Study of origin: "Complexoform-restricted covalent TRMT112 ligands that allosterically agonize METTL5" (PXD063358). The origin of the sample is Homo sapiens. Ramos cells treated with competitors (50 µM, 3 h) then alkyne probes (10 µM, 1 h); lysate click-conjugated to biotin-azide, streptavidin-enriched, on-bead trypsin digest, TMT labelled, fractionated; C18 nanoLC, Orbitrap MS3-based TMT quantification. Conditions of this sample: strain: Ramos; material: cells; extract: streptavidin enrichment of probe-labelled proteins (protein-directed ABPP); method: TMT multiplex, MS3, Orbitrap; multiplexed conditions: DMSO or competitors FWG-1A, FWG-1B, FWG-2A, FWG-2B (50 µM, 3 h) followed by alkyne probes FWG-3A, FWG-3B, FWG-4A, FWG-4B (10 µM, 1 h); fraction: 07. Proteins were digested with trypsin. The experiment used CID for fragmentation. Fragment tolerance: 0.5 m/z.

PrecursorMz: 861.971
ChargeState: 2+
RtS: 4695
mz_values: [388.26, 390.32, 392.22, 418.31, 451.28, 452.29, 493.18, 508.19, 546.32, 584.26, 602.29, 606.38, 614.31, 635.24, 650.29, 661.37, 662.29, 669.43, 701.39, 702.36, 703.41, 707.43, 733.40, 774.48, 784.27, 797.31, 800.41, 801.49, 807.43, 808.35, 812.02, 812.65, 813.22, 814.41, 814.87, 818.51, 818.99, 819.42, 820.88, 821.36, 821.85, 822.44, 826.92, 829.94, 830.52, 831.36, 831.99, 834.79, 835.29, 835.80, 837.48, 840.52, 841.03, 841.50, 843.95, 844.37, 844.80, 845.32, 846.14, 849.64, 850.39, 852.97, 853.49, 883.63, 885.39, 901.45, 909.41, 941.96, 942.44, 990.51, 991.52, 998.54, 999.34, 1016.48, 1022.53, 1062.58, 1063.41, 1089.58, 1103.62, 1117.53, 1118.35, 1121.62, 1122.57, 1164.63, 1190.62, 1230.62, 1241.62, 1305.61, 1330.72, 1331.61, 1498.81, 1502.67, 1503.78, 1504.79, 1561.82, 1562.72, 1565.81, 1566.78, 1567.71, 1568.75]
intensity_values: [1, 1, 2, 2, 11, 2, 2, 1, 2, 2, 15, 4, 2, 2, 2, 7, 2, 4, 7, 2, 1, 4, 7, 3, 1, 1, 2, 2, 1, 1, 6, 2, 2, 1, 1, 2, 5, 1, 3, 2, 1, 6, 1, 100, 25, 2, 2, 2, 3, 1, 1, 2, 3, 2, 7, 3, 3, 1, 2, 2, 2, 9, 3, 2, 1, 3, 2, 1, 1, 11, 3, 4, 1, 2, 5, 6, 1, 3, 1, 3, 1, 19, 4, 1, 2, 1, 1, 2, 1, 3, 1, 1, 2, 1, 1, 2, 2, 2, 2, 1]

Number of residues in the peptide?
12 residues.

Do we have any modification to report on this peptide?
Modified: yes (a TMTpro tag on the N-terminus and oxidation on M10).

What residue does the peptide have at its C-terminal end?
It is arginine (R).

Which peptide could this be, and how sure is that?
1. (+304.21)-LQDLTDVQIM(+15.99)AR	98%

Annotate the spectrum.
y(6) 733.40; y(9) 1062.58; y(11) 1305.61; b(1) 418.31; b(3) 661.37; b(4) 774.48; b(6) 990.51; b(7) 1089.58; y(7)-H2O 830.52; precursor-H2O++ 852.97; b(3) iso1 662.29; b(6) iso1 991.52; y(9) iso1 1063.41